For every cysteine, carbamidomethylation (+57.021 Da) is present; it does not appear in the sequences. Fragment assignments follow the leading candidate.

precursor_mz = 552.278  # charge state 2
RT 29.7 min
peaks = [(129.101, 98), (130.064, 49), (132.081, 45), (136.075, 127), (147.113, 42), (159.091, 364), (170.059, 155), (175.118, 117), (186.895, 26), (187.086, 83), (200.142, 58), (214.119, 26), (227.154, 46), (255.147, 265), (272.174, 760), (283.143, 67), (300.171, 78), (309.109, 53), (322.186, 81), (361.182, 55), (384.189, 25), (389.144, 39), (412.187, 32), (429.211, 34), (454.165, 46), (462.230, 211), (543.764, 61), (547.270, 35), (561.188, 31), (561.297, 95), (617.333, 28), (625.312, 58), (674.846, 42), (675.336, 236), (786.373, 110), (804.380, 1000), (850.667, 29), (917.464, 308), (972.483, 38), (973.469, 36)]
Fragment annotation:
- 159.091: imm W
- 175.118: y1
- 214.119: internal-NV
- 272.174: a2
- 300.171: b2
- 361.182: y3
- 429.211: b3
- 462.230: y4
- 543.764: prec-NH3²⁺
- 561.297: y5
- 675.336: y6
- 786.373: y7-H2O
- 804.380: y7
- 917.464: y8
Candidate: WIENVTGER (confidence 0.99)
Mods: none | Formula: C48H74N14O16 | Theoretical neutral mass: 1102.5407 Da | Bond coverage: 7 of 8 | Protein: Transgelin (cpn-2, O44788) | Protein positions: 33-41 | Residues the ladder does not order: G7-E8

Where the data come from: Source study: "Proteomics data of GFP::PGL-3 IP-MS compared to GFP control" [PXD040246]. The sample originates from Caenorhabditis elegans. The sample: material: embryos; treatment: heat stress (26 °C); extract: GFP-Trap immunoprecipitation. Enzymatic digestion was performed using trypsin. Fragmentation was carried out by HCD, with Orbitrap Exploris 480 as the instrument.